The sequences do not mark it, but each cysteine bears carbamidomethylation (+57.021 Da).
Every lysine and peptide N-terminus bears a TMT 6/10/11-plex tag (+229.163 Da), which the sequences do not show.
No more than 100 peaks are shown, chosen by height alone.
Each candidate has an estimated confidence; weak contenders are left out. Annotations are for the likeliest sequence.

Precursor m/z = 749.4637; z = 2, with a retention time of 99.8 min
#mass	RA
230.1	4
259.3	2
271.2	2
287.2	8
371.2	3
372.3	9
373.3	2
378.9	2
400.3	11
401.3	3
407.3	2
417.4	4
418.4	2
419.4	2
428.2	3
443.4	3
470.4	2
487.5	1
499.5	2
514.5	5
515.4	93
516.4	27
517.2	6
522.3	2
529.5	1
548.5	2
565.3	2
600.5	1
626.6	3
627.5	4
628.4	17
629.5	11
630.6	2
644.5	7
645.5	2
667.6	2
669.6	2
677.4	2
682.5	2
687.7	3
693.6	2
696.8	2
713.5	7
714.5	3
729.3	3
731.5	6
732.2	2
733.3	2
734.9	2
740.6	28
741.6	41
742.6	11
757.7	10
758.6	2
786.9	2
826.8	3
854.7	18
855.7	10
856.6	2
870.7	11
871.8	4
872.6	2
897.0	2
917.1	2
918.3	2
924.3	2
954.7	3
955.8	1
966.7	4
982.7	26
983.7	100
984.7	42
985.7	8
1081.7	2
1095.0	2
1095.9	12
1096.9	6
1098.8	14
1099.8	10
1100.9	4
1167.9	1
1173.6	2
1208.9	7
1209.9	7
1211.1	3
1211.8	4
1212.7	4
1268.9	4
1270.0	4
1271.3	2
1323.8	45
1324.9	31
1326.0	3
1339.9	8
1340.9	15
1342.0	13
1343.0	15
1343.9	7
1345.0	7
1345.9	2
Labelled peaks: [(516.4, "y4"), (644.5, "y5 +Q"), (757.7, "y6 +L"), (870.7, "y7 +L"), (983.7, "y8 +L"), (1098.8, "y9 +D"), (1211.8, "y10 +I"), (287.2, "b1 +G"), (400.3, "b2 +I"), (515.4, "b3 +D"), (628.4, "b4 +L"), (741.6, "b5 +L"), (854.7, "b6 +L"), (982.7, "b7 +Q"), (1095.9, "b8 +I"), (1208.9, "b9 +L"), (1323.8, "b10 +D"), (627.5, "y5-NH3"), (966.7, "y8-NH3"), (1081.7, "y9-NH3"), (372.3, "a2"), (954.7, "a7"), (740.6, "parent-H2O++"), (401.3, "b2 M+1"), (517.2, "y4 M+1"), (645.5, "y5 M+1"), (742.6, "b5 M+1"), (758.6, "y6 M+1"), (855.7, "b6 M+1"), (871.8, "y7 M+1"), (984.7, "y8 M+1"), (1096.9, "b8 M+1"), (1099.8, "y9 M+1"), (1212.7, "y10 M+1"), (1324.9, "b10 M+1")]
Suggested sequence: GIDLLLQILDR
ID confidence: 99%
Error: -0.0 ppm; Share of listed intensity explained: 74%; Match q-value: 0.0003; Precursor neutral mass: 1496.913 Da; Order taken from the database: none

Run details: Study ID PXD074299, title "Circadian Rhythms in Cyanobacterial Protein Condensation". Sampled organism(s): Synechococcus elongatus PCC 7942 = FACHB-805. Conditions of this sample: strain: PCC 7942; time: dawn; extract: insoluble pellet fraction. The digesting enzyme was trypsin. Recorded with CID fragmentation (instrument: Orbitrap Fusion Lumos). Fragments were measured at unit resolution, so match them within 0.5 m/z.